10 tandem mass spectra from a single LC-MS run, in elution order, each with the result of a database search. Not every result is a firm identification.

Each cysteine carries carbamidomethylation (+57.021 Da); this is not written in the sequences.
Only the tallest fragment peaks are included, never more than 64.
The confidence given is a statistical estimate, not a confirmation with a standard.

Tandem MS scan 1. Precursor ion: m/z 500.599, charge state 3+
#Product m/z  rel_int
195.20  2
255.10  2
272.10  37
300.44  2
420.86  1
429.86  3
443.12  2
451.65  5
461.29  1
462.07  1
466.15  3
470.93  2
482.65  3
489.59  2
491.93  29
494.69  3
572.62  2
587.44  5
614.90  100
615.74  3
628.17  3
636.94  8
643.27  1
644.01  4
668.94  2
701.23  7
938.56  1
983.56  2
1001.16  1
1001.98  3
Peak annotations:
272.10: y_2
494.69: prec-H2O^3
572.62: y_9^2
614.90: b_10^2
636.94: y_10^2
701.23: y_11^2
Best hit: VQELETEKRDPR (strong)
Intensity explained: 65% | Backbone bonds with an ion: 4 of 11 | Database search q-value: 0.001 | Order not shown by the fragments: L4-D10, P11-R12

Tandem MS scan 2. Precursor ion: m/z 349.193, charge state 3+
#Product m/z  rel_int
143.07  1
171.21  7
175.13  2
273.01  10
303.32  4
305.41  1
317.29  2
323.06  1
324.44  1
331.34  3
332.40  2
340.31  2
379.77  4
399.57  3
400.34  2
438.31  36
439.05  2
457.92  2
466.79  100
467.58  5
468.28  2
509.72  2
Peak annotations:
171.21: b_2
303.32: y_3
379.77: y_7-H2O^2
438.31: y_8^2
466.79: y_9^2
Best hit: IGVETDKAGR (strong)
Intensity explained: 78% | Backbone bonds with an ion: 3 of 9 | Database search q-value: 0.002 | Order not shown by the fragments: V3-K7, A8-R10

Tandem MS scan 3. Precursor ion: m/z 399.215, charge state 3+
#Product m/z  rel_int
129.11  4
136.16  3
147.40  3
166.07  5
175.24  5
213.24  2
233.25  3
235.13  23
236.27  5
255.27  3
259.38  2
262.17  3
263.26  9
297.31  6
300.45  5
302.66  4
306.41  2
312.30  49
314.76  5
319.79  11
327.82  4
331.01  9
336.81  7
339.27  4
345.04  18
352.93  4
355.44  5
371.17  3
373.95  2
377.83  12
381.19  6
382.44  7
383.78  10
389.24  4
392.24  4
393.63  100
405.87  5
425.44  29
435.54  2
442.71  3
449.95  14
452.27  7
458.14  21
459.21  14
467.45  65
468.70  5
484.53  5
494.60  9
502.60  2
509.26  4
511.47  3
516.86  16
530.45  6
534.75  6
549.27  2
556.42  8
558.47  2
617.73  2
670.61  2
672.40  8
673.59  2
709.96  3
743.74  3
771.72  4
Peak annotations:
175.24: y_1
235.13: a_2 or b_4-H2O^2
263.26: b_2
312.30: y_2
319.79: y_5^2
336.81: b_6^2
345.04: y_9^3
355.44: y_6^2
393.63: prec-H2O^3
425.44: y_3
467.45: y_8^2
511.47: b_9^2
516.86: y_9^2
558.47: b_5
672.40: b_6
673.59: b_6+i
Best hit: YVHSANVLHR (very strong)
Intensity explained: 58% | Backbone bonds with an ion: 8 of 9 | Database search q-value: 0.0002 | Order not shown by the fragments: H3-S4

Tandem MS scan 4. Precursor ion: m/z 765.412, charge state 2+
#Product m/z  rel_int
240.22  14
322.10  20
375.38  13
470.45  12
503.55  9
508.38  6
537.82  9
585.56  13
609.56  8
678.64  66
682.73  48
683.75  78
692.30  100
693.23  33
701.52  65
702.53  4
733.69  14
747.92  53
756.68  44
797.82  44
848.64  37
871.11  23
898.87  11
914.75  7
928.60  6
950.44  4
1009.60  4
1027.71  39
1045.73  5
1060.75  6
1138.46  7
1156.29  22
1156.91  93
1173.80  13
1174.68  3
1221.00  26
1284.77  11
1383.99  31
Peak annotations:
470.45: b_4
503.55: y_4
682.73: b_6
733.69: y_6
756.68: prec-H2O^2
797.82: b_7
848.64: y_7
898.87: b_8
1009.60: b_9-H2O
1027.71: b_9
1060.75: y_9
1156.91: b_10
1284.77: b_11
1383.99: b_12
Best hit: LVTRPDDTEEKVK (very strong)
Intensity explained: 40% | Backbone bonds with an ion: 8 of 12 | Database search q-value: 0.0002 | Order not shown by the fragments: L1-R4, P5-D6

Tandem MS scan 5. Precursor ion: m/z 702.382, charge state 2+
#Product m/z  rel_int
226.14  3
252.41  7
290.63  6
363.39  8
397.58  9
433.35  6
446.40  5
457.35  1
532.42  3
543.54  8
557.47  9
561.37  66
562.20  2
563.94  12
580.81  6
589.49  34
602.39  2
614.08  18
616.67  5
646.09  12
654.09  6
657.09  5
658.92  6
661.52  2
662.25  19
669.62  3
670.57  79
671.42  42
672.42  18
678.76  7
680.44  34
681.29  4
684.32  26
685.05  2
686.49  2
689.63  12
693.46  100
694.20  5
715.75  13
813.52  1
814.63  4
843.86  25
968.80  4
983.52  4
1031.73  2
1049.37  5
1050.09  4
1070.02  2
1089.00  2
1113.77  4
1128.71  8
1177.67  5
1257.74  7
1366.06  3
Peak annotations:
446.40: y_4-H2O
543.54: y_5-H2O
561.37: y_5
562.20: y_5+i
589.49: y_10^2
616.67: b_5
646.09: y_11^2
689.63: y_6
693.46: prec-H2O^2
715.75: b_6
843.86: b_7
1031.73: y_9-H2O
1070.02: b_9
1177.67: y_10
1257.74: b_11
Best hit: ILQM(ox)NVKPETSK (very strong)
Intensity explained: 43% | Backbone bonds with an ion: 7 of 11 | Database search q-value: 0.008 | Order not shown by the fragments: Q3-N5, P8-E9, T10-S11

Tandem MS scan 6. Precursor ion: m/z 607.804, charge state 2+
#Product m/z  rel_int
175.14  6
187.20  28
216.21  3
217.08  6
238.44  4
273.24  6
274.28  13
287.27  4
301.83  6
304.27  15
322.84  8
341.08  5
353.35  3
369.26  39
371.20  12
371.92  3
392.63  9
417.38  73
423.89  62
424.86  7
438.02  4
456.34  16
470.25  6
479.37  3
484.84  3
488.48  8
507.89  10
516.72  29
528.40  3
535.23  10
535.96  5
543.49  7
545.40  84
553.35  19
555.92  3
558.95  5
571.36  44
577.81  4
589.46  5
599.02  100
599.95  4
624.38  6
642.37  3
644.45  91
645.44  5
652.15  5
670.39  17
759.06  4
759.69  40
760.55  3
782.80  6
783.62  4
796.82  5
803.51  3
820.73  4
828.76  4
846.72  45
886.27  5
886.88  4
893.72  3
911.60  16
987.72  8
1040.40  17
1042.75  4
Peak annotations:
175.14: y_1
287.27: y_2-NH3
304.27: y_2
322.84: y_5^2
369.26: b_4
417.38: y_3
423.89: y_7^2
456.34: b_5
488.48: y_8^2
507.89: y_9-H2O^2
528.40: y_4-NH3
545.40: y_4
553.35: b_6-H2O
571.36: b_6
599.02: prec-H2O^2
642.37: a_7
644.45: y_5
645.44: y_5+i
670.39: b_7
759.69: y_6
760.55: y_6+i
846.72: y_7
911.60: b_9
Best hit: (pyro)-QAGESDVKIER (very strong)
Intensity explained: 72% | Backbone bonds with an ion: 8 of 10 | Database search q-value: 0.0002 | Order not shown by the fragments: Q1-G3

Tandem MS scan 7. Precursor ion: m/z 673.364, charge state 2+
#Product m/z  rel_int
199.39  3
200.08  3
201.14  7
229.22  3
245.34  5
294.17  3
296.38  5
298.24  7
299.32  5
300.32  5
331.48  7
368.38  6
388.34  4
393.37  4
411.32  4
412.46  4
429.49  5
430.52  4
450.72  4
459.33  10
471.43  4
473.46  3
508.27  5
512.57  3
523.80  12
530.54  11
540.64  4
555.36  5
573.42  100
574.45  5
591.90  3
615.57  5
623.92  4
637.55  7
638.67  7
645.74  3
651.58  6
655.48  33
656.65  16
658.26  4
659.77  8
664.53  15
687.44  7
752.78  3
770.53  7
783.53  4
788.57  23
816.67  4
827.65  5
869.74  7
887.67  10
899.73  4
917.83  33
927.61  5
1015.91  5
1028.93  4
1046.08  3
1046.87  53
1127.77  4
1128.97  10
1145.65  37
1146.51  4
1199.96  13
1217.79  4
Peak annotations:
300.32: b_3
331.48: y_3
411.32: b_4-H2O
429.49: b_4
459.33: y_4 or y_8^2
512.57: y_5-H2O
523.80: y_9^2
530.54: y_5 or a_5
540.64: b_5-H2O
573.42: y_10^2
659.77: y_6
664.53: prec-H2O^2
687.44: b_6
788.57: y_7
816.67: b_7
869.74: b_8-H2O
887.67: b_8
899.73: y_8-H2O
917.83: y_8
1015.91: b_9
1046.87: y_9
1127.77: y_10-H2O
1128.97: b_10
1145.65: y_10
1146.51: y_10+i
1199.96: b_11
Best hit: TVVEEEEAKLAK (very strong)
Intensity explained: 65% | Backbone bonds with an ion: 10 of 11 | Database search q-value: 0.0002 | Order not shown by the fragments: T1-V2

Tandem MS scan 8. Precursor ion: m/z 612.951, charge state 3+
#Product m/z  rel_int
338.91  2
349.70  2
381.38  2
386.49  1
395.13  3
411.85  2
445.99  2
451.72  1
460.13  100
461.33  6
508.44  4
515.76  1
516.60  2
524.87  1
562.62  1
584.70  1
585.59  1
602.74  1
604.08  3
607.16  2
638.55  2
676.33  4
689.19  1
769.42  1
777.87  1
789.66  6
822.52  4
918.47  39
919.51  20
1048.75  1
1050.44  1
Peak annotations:
395.13: b_8^2
460.13: b_9^2
508.44: b_10-H2O^2
789.66: b_8
918.47: b_9
Best hit: KSEQSGDGEDDKSWLR (very weak) or DIYHEMEPYVSSNPR (very weak)
More than one sequence is compatible with the scan.

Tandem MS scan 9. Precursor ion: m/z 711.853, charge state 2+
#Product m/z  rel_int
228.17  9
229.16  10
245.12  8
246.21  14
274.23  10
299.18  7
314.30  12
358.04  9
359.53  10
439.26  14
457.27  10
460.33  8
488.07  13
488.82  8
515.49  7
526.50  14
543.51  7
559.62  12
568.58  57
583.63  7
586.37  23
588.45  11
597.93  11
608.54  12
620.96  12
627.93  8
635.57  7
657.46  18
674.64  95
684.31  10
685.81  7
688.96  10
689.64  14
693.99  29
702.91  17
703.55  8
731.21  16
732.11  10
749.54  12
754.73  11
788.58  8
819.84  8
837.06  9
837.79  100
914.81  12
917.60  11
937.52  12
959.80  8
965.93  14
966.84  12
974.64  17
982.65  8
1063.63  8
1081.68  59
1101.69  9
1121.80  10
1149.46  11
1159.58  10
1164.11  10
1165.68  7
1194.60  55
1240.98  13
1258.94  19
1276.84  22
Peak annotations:
229.16: b_2
246.21: y_2
314.30: a_3
359.53: y_3
439.26: b_4-H2O
457.27: b_4
568.58: b_5-H2O
586.37: b_5
597.93: y_10^2
657.46: y_6-NH3
674.64: y_6
702.91: prec-H2O^2
749.54: b_6
788.58: b_7-H2O
837.79: y_7
917.60: b_8-H2O
1063.63: y_9-H2O
1081.68: y_9
1159.58: b_10-H2O
1194.60: y_10
1276.84: b_11
Best hit: EVIDEYGEELVK (very strong)
Intensity explained: 56% | Backbone bonds with an ion: 8 of 11 | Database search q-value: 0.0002 | Order not shown by the fragments: E1-V2, G7-E9

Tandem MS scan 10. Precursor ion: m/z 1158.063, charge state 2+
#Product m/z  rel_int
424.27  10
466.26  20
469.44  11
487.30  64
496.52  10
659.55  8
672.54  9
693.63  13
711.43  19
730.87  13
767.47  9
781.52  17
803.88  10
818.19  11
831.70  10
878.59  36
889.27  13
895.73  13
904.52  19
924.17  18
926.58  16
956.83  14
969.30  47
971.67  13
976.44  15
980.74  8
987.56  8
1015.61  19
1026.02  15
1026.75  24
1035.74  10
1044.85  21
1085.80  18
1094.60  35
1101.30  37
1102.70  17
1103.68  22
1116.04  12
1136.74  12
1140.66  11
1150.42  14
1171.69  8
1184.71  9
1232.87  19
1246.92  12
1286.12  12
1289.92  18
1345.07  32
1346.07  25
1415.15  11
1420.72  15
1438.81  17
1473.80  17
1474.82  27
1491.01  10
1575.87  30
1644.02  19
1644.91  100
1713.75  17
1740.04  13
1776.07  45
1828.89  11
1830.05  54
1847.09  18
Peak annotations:
469.44: y_5-H2O
487.30: y_5
672.54: b_7
711.43: b_8-H2O
878.59: y_8
971.67: b_10
1015.61: y_9
1102.70: y_10
1345.07: y_12
1346.07: y_12+i
1473.80: y_13
1644.02: y_15
1828.89: b_17
Best hit: DIAGIAMGIEIESHEFDPVGSK (strong)
Intensity explained: 23% | Backbone bonds with an ion: 7 of 21 | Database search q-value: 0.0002 | Order not shown by the fragments: D1-M7, G8-I9, I11-E12, E15-D17, P18-K22

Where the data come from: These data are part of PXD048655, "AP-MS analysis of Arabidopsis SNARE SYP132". The sample was sourced from Arabidopsis thaliana. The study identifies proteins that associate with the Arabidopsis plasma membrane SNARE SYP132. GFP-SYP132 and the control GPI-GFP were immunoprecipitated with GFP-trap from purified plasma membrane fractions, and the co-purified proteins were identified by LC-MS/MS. The sample: material: plasma membrane fraction, GFP-trap co-immunoprecipitate. The digesting enzyme was trypsin. Tandem mass spectra were obtained on LTQ Orbitrap Elite by means of CID fragmentation. MS2 resolution: low (0.5 m/z tolerance).